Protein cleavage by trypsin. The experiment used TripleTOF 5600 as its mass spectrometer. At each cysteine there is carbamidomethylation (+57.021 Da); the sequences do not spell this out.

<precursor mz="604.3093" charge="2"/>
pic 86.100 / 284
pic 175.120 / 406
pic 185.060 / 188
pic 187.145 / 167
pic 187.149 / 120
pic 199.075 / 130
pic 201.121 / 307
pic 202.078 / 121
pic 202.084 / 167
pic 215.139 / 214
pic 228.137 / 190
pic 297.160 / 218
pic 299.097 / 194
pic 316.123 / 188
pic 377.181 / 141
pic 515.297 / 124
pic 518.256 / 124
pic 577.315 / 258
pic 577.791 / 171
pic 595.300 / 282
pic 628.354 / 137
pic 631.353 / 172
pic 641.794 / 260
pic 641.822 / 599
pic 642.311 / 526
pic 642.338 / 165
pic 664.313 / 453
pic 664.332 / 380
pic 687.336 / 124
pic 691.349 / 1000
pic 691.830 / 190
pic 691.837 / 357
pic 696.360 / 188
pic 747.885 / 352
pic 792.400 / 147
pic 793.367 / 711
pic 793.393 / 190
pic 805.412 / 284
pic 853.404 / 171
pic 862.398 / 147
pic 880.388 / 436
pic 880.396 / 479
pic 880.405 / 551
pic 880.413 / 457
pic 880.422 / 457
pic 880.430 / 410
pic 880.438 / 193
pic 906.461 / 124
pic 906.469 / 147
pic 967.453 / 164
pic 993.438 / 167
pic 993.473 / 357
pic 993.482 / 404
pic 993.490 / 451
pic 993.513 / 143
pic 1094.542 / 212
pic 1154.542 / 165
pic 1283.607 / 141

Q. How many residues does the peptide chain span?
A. Peptide length = 11 residues.

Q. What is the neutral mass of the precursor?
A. Applying (m/z − 1.00728) × 2 yields 1206.604 Da.

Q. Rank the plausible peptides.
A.
- LTISESSISDR, 99%

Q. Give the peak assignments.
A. 175.120: y(1); 187.145: a(2); 215.139: b(2); 377.181: y(3); 595.300: precursor-H2O++; 664.332: y(6); 793.367: y(7); 862.398: y(8)-H2O; 880.396: y(8); 993.482: y(9); 1094.542: y(10)